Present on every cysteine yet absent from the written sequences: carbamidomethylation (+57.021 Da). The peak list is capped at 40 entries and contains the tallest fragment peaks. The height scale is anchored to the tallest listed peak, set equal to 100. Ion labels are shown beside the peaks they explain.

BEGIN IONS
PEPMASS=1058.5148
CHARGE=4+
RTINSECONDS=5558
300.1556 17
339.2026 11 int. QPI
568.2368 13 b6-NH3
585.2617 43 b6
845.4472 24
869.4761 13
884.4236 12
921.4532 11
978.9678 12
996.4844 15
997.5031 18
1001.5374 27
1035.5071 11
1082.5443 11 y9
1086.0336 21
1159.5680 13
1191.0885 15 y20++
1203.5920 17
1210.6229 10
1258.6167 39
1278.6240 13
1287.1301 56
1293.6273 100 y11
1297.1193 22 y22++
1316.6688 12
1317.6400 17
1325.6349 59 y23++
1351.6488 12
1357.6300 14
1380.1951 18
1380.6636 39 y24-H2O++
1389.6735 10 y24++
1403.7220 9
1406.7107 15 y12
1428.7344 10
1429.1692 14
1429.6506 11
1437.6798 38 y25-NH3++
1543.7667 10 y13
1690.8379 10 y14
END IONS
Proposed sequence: STNPGQPIQTTTNLQGPDGCNLFVFHIPNTMTNEALFR (90%)
Modifications: only the fixed ones; Formula: C184H284N52O59S2; Error: +0.9 ppm; Intensity explained: 47%; Cleavages seen: 10 of 37; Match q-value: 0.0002; Protein's organism: Ectocarpus siliculosus; Measured neutral mass: 4230.030 Da
Another precursor seems to contribute: DALNGEGPTFTIDVSDHSLSDGVGSLNLEGR [z=3] - 300.1556 (b3); 845.4472 (y8); 1001.5374 (y10); 1203.5920 (y12); 1403.7220 (y14)

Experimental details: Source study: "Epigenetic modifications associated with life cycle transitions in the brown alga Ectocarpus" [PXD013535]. This sample is of Ectocarpus siliculosus origin. Recorded for this sample: strain: Ec32; material: histones from isolated nuclei; extract: acid-extracted histones, SDS-PAGE gel band, protease digest. Digest: trypsin. The peptide ions were fragmented by HCD; the mass spectrometer was Q Exactive HF-X.